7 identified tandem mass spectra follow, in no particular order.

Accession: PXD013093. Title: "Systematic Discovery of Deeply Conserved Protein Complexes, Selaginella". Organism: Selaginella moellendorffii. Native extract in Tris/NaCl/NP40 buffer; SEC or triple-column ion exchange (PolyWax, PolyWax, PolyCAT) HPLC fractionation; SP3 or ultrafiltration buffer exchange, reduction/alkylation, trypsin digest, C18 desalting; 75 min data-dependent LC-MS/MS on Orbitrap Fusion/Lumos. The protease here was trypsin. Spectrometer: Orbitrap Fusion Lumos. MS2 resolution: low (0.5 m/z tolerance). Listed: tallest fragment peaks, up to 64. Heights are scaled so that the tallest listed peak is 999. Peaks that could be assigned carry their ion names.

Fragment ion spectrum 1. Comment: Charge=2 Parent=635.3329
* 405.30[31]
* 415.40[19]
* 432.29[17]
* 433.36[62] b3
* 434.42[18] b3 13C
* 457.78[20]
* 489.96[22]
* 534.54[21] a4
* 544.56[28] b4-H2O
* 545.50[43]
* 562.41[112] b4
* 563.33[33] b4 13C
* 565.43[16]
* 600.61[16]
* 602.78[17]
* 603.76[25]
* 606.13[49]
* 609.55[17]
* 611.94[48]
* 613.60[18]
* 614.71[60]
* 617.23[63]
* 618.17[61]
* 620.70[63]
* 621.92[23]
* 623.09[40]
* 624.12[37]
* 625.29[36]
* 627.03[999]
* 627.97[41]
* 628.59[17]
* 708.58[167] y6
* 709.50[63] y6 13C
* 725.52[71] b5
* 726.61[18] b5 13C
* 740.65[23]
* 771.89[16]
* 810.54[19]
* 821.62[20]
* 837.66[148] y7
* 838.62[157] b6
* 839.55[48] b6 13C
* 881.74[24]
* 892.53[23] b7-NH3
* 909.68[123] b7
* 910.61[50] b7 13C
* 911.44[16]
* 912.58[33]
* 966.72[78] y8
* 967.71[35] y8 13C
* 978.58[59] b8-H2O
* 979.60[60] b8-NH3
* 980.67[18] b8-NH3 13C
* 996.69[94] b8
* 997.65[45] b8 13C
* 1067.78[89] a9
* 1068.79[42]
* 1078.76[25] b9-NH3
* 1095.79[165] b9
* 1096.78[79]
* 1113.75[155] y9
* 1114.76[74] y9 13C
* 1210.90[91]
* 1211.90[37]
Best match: RFEEYLASVR, 0.99
PTMs: none
Mass error: -0.1 ppm
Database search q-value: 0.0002

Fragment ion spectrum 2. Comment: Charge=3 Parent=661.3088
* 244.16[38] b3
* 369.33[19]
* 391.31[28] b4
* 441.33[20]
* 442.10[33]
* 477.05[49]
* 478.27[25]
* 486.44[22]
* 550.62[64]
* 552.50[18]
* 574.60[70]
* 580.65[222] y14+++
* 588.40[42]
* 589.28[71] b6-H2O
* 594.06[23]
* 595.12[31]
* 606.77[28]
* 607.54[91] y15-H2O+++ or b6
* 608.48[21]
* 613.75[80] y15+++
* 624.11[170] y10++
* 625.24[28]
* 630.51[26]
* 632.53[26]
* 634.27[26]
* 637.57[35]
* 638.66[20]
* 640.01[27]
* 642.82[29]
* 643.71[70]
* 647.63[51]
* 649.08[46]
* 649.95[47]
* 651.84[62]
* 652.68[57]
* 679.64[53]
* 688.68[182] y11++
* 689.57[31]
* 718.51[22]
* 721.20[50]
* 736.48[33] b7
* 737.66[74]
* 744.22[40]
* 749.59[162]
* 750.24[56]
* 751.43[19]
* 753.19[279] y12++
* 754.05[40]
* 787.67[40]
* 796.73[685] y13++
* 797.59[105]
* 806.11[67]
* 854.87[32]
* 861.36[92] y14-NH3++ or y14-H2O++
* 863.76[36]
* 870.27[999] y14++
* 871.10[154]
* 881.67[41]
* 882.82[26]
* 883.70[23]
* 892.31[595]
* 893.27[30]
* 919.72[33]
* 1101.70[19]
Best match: SGVFSEEFM[Oxidation]APFPHVER, 0.99
PTMs: oxidation on M9
Mass error: +0.3 ppm
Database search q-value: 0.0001

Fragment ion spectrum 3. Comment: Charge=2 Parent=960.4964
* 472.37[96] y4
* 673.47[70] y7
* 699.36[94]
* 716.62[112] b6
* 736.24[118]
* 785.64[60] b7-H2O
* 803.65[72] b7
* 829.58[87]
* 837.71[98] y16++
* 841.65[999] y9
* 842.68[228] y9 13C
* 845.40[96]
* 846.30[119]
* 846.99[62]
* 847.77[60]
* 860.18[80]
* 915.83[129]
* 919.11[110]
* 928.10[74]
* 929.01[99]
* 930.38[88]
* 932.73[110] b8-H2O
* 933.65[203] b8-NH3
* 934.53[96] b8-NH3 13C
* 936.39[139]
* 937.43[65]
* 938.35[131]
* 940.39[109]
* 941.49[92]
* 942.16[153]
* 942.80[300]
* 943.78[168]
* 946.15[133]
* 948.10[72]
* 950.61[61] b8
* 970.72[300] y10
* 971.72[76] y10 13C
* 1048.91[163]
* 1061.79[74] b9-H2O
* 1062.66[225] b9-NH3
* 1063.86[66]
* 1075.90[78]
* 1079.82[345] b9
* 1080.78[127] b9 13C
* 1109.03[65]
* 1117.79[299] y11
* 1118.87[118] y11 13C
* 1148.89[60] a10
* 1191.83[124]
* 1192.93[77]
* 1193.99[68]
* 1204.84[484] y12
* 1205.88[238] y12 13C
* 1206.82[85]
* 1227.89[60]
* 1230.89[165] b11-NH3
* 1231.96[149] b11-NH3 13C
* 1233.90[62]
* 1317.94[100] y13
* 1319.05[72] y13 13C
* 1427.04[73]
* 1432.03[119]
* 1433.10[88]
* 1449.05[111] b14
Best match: VFLENLSFEPAGGSPTVR, 0.99
PTMs: none
Mass error: -0.3 ppm
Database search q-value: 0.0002

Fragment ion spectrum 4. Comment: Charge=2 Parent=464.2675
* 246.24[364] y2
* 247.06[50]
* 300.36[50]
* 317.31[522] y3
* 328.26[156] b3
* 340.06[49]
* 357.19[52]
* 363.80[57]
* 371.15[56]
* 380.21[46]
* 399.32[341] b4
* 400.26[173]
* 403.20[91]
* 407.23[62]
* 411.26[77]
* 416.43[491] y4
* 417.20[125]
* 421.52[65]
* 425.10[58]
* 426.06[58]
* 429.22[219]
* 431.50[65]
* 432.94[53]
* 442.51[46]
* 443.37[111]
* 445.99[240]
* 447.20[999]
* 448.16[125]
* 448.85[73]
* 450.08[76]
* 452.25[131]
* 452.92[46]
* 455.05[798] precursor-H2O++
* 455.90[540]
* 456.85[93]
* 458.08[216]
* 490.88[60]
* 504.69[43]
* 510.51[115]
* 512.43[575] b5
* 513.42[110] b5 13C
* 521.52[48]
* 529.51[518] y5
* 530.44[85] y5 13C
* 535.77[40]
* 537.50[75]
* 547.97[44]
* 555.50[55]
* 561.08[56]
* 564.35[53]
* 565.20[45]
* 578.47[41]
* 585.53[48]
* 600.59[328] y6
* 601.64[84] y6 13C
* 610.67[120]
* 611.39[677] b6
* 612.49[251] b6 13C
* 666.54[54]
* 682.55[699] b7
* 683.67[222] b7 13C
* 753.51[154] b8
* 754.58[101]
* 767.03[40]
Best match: [Acetyl]-GDLALVAAR, 0.99
PTMs: acetylation on the N-terminus
Mass error: +2.1 ppm
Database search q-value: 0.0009
Protein's organism: Selaginella moellendorffii

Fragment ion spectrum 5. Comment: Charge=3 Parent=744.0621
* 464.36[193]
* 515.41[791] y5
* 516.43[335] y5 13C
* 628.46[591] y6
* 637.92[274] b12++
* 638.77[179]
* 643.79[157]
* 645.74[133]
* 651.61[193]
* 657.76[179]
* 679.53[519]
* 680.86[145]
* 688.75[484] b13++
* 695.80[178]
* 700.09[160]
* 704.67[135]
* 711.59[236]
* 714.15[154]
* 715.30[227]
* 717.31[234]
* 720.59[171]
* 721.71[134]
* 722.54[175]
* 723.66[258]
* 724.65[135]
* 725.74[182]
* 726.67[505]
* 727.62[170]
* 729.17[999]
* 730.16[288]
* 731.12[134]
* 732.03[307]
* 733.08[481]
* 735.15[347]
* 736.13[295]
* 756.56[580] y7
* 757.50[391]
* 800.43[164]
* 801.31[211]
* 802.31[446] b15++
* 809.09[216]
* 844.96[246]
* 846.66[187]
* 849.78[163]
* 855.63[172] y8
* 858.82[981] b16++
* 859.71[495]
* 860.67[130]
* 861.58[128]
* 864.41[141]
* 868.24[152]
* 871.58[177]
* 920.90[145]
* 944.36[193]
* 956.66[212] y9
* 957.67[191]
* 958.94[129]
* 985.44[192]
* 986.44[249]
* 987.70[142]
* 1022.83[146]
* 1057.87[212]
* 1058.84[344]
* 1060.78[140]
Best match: LVEKDGIDYAAVTVQLPGGER, 0.90
PTMs: none
Mass error: +0.2 ppm
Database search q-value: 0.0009

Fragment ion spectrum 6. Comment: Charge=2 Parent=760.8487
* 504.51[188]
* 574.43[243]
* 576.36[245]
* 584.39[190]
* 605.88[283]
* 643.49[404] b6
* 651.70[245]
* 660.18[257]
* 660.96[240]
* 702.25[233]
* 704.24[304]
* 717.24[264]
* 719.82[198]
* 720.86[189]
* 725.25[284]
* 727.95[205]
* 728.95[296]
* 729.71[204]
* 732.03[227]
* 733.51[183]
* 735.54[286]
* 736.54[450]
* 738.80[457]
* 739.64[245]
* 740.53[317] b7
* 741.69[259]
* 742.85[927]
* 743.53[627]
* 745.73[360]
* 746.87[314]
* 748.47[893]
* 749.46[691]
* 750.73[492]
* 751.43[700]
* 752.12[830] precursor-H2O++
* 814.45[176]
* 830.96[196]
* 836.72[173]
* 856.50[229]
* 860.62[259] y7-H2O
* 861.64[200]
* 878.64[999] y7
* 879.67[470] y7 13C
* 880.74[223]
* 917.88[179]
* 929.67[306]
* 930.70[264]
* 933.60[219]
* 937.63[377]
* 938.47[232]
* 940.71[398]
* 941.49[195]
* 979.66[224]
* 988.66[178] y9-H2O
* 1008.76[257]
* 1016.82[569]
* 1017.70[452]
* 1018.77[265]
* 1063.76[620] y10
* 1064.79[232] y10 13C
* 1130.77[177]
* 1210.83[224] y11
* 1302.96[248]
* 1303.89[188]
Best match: YFM[Oxidation]GGAPYGDLWK, 0.90
PTMs: oxidation on M3
Mass error: +1.5 ppm
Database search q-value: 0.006
Protein's organism: Selaginella moellendorffii

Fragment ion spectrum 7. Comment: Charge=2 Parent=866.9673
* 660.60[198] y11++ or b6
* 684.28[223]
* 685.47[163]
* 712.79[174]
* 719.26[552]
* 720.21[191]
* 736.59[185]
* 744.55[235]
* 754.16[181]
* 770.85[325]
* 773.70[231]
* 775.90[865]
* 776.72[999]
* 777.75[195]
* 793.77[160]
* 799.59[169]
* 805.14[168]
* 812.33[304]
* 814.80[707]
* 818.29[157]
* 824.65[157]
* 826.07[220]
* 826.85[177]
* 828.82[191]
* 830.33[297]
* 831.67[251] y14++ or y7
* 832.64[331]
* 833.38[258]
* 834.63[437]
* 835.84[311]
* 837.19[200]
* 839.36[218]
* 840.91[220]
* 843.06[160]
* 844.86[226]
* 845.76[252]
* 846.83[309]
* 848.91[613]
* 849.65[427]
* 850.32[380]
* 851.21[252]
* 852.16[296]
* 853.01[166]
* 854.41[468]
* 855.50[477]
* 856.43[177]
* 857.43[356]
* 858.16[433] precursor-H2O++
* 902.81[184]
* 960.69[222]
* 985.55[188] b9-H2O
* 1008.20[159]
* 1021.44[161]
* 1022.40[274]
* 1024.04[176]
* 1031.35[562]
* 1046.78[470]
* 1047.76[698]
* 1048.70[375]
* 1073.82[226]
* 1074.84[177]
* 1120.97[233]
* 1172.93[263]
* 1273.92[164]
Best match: AKVDFVLETHVEAFK, 0.90
PTMs: none
Mass error: +0.3 ppm
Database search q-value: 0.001